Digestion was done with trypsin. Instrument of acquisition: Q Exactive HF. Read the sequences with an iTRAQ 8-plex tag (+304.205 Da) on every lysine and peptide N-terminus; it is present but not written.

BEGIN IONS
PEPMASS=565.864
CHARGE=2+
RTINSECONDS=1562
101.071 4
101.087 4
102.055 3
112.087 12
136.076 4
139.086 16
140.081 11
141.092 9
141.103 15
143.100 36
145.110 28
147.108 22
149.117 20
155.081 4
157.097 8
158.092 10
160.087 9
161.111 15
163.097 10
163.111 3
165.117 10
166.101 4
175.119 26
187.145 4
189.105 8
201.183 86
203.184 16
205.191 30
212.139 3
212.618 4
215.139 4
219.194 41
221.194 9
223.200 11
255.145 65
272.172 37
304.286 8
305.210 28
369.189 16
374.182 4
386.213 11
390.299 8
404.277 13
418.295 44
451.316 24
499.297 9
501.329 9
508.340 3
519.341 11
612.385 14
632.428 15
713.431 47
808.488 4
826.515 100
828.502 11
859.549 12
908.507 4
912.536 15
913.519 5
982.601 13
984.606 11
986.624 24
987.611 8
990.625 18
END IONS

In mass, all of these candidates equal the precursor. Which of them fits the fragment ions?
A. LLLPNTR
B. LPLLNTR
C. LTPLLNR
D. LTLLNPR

LTLLNPR, choice D. Matched fragment ions of the b and y series: 3 for A, 3 for B, 5 for C and 10 for D.

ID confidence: 99%
Ions assigned: 255.145 y2-17 | 713.431 y6 | 418.295 b1 | 272.172 y2 | 305.210 intact tag | 175.119 y1 | 369.189 y3-17 | 632.428 b3 | 612.385 y5 | 859.549 b5 | 112.087 immonium R-17 | 519.341 b2 | 386.213 y3 | 158.092 y1-17 | 499.297 y4 | 501.329 b2-18 | 390.299 a1